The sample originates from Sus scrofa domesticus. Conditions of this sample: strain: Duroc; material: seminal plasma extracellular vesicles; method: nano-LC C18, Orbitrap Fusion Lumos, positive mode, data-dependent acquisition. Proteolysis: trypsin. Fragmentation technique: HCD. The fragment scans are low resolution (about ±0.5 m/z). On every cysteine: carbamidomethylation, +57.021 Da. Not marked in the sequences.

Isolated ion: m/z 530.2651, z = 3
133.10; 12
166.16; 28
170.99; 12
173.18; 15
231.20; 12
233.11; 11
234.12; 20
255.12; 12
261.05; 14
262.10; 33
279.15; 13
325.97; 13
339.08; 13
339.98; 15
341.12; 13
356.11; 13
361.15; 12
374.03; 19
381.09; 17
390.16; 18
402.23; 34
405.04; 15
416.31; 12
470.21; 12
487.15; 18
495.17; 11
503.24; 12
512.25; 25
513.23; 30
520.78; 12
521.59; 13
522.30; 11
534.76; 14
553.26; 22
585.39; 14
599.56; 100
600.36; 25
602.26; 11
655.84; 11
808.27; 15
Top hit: RDSGHPASPYEIIF
Confidence in the match: 0.99
Alternative assignments: none found
Elemental formula: C72H105N19O22 | Theoretical neutral mass: 1587.7682 Da | Precursor error: +3.3 ppm | Explained intensity: 43% | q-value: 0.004 | Measured neutral mass: 1587.773 Da
Fragment matches:
- 166.16: y(1) +F
- 279.15: y(2) +I
- 416.31: b(4)
- 553.26: b(5) +H
- 325.97: b(6)²⁺ +P
- 361.15: b(7)²⁺ +A
- 808.27: b(8) +S
- 405.04: b(8)²⁺
- 534.76: b(10)²⁺ +PY
- 599.56: b(11)²⁺ +E
- 655.84: b(12)²⁺ +I
- 262.10: y(2)-NH3
- 503.24: y(4)-H2O
- 255.12: b(2)-NH3